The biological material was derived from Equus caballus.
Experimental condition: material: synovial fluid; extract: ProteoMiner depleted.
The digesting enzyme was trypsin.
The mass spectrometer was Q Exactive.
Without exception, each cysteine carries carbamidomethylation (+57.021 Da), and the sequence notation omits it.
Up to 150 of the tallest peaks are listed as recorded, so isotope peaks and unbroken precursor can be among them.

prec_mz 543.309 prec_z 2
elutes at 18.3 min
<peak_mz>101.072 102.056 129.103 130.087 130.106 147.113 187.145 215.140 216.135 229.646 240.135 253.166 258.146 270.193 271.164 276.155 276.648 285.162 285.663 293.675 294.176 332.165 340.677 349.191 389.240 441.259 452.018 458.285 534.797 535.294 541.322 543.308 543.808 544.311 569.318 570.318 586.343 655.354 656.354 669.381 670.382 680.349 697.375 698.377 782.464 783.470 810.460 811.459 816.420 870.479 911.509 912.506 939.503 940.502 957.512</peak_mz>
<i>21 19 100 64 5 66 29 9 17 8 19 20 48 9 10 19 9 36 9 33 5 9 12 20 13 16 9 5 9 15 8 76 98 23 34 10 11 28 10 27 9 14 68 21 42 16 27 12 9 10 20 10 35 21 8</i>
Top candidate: IRGNQQLEK
How sure: 99%
Alternative assignments: -
Theoretical neutral mass: 1084.5989 Da; Bonds covered: 6 of 8; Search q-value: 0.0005; Protein match: IQ motif containing GTPase activating protein 2 (IQGAP2, F6V6L8); Taxon: Equus caballus; Neutral mass: 1084.603 Da; Order not fixed by the main ion series: I1-R2, G3-N4
Peak annotations: [(101.072, "Q immonium"), (102.056, "E immonium"), (129.103, "y1-18"), (130.087, "y1-17"), (130.106, "y1-18 13C"), (147.113, "y1"), (253.166, "b2-17"), (258.146, "y2-18"), (270.193, "b2"), (276.155, "y2"), (276.648, "b5-17^2"), (285.162, "b5^2"), (285.663, "b5^2 13C"), (340.677, "b6-17^2"), (349.191, "b6^2"), (389.240, "y3"), (441.259, "b4"), (534.797, "prec-17^2"), (541.322, "a5"), (543.308, "prec^2"), (543.808, "prec^2 13C"), (544.311, "prec^2 13C2"), (569.318, "b5"), (570.318, "b5 13C"), (669.381, "a6"), (670.382, "a6 13C"), (680.349, "b6-17"), (697.375, "b6"), (698.377, "b6 13C"), (782.464, "a7"), (783.470, "a7 13C"), (810.460, "b7"), (811.459, "b7 13C"), (816.420, "y7"), (911.509, "a8"), (912.506, "a8 13C"), (939.503, "b8"), (940.502, "b8 13C")]